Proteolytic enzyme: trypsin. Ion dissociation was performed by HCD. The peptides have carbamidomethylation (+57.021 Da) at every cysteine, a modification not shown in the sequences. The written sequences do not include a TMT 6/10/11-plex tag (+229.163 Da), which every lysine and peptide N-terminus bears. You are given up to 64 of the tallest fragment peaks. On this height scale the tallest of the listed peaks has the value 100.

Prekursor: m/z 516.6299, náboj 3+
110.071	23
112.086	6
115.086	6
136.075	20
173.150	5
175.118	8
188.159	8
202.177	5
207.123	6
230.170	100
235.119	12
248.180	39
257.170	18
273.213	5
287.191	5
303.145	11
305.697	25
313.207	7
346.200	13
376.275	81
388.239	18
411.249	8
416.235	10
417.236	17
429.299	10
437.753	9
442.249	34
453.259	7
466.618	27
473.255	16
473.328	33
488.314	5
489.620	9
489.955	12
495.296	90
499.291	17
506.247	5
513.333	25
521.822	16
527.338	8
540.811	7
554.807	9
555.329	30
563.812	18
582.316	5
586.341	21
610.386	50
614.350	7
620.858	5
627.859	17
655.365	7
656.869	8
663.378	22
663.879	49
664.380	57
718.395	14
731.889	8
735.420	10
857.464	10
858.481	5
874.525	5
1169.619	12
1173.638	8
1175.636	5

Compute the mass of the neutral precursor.
The value is 1546.868 Da, the product of (m/z − 1.00728) and 3.

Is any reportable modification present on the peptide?
Yes, this peptide has oxidation on M1.

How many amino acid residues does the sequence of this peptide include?
8 amino acid residues.

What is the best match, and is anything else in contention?
M[Oxidation]EIYRPHK (98%)

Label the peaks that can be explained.
230.170 [intact tag]; 495.296 [parent-CH4SO^3]; 376.275 [y1]; 610.386 [y3]; 442.249 [b2-CH4SO]; 555.329 [b3-CH4SO]; 305.697 [y3^2]; 513.333 [y2]; 110.071 [H immonium]; 586.341 [y7^2]; 136.075 [Y immonium]; 257.170 [y2^2]; 521.822 [y6^2]; 718.395 [b4-CH4SO]; 112.086 [R-NH3 immonium]; 506.247 [b2]

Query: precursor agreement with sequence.
The m/z calculates to 516.6305, so the error is -1.1 ppm.

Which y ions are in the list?
y1, y2, y3, y6 and y7.

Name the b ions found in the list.
b2.

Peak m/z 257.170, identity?
That's y2^2 at m/z 257.170, in other words the last 2 residues (HK), charge 2+.